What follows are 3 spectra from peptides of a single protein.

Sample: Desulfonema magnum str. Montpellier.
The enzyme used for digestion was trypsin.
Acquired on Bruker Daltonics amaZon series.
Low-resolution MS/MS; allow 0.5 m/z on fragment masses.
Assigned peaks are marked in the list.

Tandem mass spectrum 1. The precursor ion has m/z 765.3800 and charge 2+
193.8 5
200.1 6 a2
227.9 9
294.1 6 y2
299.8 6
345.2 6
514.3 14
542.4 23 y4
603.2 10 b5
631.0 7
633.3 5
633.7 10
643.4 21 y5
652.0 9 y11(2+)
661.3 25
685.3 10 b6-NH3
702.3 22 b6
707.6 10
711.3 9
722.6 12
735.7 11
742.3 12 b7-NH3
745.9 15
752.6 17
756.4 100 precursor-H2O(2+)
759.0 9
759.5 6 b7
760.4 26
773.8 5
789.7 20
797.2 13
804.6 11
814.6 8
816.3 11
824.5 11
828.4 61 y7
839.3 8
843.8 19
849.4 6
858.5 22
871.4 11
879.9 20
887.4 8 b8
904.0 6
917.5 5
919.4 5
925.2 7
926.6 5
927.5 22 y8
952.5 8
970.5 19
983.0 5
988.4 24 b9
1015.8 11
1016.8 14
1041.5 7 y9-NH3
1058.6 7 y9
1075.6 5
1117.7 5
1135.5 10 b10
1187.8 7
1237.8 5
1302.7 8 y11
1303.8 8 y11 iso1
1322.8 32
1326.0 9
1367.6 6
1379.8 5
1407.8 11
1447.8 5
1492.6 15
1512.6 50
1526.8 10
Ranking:
- NLDEMVGQTFTFK [99%]

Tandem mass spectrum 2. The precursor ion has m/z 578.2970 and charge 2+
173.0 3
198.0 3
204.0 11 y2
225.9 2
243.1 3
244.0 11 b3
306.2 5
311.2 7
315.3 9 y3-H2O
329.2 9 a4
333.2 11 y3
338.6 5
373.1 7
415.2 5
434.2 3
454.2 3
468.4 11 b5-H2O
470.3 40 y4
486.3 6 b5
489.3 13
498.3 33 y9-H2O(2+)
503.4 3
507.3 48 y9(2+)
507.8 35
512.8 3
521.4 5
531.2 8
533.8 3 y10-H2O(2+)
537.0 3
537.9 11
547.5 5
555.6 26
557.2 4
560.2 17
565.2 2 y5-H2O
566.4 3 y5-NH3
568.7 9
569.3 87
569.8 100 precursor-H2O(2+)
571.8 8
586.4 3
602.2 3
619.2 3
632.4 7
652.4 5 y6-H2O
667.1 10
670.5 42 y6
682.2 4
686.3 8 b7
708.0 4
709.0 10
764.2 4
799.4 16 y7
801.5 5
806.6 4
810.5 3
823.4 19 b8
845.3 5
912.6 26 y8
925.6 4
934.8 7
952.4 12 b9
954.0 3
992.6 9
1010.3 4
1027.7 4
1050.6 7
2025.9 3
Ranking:
- AATLESIHEGK [99%]

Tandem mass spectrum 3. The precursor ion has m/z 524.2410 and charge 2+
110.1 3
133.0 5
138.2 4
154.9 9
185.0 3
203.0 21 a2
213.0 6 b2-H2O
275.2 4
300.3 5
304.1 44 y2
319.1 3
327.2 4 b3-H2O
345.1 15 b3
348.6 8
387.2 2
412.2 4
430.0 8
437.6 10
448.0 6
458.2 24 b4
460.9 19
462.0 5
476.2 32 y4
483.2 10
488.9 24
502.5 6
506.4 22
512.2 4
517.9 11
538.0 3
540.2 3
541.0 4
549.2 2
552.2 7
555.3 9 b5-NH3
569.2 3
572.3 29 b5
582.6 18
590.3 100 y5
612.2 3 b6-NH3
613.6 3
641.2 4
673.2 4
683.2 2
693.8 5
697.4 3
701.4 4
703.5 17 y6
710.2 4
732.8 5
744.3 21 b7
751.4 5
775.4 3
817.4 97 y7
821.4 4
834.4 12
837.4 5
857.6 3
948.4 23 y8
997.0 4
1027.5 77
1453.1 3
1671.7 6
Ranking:
- VMNINGDER [99%]

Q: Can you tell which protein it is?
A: Small ribosomal subunit protein bS1 (dnm_076230, A0A975BTX8).

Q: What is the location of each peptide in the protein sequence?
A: NLDEMVGQTFTFK (186-198), AATLESIHEGK (226-236), VMNINGDER (548-556).

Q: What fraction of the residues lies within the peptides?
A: Covered residues: 33/610 (5%).